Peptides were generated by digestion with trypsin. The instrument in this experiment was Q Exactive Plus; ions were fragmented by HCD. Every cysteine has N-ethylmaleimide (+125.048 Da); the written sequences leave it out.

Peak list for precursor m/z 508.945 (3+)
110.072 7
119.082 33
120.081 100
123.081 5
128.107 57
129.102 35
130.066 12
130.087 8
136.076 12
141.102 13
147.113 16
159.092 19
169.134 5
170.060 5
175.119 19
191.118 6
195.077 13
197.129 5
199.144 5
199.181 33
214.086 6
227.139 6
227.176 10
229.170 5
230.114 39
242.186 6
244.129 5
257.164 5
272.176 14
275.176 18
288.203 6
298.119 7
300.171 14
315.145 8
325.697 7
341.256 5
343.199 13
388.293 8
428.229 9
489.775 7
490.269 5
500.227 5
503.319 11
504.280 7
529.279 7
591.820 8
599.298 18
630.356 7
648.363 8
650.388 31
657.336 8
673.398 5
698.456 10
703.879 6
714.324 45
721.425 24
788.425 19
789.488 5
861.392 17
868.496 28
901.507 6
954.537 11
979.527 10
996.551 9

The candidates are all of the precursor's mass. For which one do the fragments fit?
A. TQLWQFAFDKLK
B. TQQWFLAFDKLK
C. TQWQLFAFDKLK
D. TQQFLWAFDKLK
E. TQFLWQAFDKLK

(A)

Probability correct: 99%
Ions assigned: y1 = 147.113, y3 = 388.293, y4 = 503.319, y5 = 650.388, y5 2+ = 325.697, y6 = 721.425, y7 = 868.496, y8 = 996.551, y9 2+ = 591.820, y10 2+ = 648.363, b2 = 230.114, b3 = 343.199, b4 = 529.279, b5 = 657.336, y1-H2O = 129.102, y1-NH3 = 130.087, y2-H2O = 242.186, y8-NH3 = 979.527, y8-H2O 2+ = 489.775, y8-NH3 2+ = 490.269, y11-NH3 2+ = 703.879, int(DK) = 244.129, int(LW-CO) = 272.176, int(LW) = 300.171, int(WQ) = 315.145, int(QLW) = 428.229, int(FDKL) = 504.280, immonium F = 120.081, immonium W = 159.092